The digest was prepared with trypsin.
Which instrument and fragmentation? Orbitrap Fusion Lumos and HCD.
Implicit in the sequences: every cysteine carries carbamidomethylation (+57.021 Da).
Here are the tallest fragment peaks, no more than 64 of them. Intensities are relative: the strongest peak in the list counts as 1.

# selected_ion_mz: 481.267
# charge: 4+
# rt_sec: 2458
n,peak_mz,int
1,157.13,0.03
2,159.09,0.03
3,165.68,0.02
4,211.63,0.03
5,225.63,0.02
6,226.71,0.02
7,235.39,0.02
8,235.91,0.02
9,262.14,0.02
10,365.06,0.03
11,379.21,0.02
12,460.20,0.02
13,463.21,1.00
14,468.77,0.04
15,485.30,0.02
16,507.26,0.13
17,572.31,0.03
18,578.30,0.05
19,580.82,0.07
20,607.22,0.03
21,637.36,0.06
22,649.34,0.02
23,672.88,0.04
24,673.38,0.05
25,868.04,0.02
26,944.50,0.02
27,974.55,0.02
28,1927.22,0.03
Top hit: HALQGAALWDEVKDKLK
Confidence in the match: fairly high
Modifications: none; Monoisotopic mass: 1921.0421 Da; Share of listed intensity explained: 29%
Peak identities: imm(W) (159.09); b4^2 (225.63); y4-H2O (485.30); b5 (507.26); y9-NH3^2 (572.31); b6 (578.30); y9^2 (580.82); y10^2 (637.36); b7 (649.34); y11^2 (672.88); y11^2 13C (673.38); y8 (974.55)